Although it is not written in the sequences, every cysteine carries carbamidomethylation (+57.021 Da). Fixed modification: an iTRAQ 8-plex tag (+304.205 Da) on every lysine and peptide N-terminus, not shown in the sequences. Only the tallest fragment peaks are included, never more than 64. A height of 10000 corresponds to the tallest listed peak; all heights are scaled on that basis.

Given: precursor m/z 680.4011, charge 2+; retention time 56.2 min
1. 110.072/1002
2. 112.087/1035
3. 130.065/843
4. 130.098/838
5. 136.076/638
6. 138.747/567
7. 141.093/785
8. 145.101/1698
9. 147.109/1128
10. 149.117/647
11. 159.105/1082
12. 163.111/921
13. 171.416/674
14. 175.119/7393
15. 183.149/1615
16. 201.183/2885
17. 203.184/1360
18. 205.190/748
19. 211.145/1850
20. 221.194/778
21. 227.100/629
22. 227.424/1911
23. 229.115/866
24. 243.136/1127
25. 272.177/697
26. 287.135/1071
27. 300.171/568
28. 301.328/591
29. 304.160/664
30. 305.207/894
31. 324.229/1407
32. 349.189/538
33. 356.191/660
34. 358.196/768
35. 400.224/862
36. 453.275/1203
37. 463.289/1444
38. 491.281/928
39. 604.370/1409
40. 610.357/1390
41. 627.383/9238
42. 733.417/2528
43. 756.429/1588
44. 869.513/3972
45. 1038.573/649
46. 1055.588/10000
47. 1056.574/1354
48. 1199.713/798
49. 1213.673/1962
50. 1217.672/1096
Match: WLEPLLER (probable, 95%)
Calculated mass: 1358.7865 Da | Precursor error: +0.8 ppm | Intensity explained: 43% | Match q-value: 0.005
Marked peaks: 627.383 = y5; 175.119 = y1; 869.513 = y7; 733.417 = b3; 756.429 = y6; 463.289 = a1; 604.370 = b2; 324.229 = int(PLL); 610.357 = y5-17; 453.275 = int(LEPL); 287.135 = y2-17; 112.087 = R-17 immonium; 400.224 = y3-17; 304.160 = y2

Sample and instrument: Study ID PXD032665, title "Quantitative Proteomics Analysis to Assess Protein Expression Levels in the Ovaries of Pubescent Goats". Sample source (organism): Capra hircus. Sample details: strain: Anhui white goat; material: ovary; itraq mix: prepubertal and pubertal ovaries. Peptides were produced with trypsin as the protease. Acquired on Q Exactive HF.